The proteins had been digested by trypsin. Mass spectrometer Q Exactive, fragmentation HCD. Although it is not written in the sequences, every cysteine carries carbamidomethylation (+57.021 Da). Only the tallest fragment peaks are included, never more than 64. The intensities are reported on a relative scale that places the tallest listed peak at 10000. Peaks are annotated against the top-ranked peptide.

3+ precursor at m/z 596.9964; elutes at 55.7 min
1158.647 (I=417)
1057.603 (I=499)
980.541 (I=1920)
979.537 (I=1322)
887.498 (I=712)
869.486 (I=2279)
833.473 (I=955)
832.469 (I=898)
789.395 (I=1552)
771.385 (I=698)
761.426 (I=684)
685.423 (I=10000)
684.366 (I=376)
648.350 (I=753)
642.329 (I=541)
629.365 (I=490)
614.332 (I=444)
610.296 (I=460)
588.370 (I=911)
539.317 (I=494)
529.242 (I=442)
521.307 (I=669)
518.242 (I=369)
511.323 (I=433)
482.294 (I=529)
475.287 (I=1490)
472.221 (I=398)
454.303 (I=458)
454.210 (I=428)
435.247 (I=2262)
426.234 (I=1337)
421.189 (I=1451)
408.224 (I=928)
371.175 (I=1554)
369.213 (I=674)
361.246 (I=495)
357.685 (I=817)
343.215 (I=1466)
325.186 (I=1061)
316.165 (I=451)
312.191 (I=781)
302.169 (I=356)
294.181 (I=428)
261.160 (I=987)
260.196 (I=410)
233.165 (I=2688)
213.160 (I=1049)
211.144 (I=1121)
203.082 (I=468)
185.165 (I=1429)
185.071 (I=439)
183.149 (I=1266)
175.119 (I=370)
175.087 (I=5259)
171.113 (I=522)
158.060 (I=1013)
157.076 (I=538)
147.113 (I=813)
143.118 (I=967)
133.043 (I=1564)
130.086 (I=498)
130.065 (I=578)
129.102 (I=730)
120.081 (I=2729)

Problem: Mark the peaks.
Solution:
y1	147.113
y2	260.196
y3	361.246
y4	475.287
y5	588.370
y6	685.423
y6²⁺	343.215
y7	887.498
y9	1057.603
y10	1158.647
b2	261.160
b3	421.189
b4	518.242
b7	789.395
y1-H2O	129.102
y1-NH3	130.086
y7-H2O	869.486
y7-H2O²⁺	435.247
b7-H2O	771.385
a2	233.165
GL-CO internal	143.118
GL internal	171.113
PL-CO internal	183.149
PL internal	211.144
PLT-H2O internal	294.181
PLT internal	312.191
LW[+15.9949] internal	316.165
PIN internal	325.186
PLTG internal	369.213
ICP internal	371.175
PINT internal	426.234
CPLT internal	472.221
PLTGL internal	482.294
PINTL internal	539.317
PLTGLW[+15.9949] internal	684.366
F immonium	120.081
C(cam) immonium	133.043

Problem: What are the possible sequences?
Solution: FICPLTGLW[+15.9949]PINTLK, 0.90

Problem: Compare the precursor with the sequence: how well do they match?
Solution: From the calculated m/z, 596.9954, an error of +1.7 ppm follows.

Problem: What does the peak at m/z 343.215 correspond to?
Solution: At m/z 343.215 the ion is y6²⁺, which denotes the last 6 residues (PINTLK), charge 2+.

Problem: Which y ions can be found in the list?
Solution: y1, y2, y3, y4, y5, y6, y7, y9 and y10.

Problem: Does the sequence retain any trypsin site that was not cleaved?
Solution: None.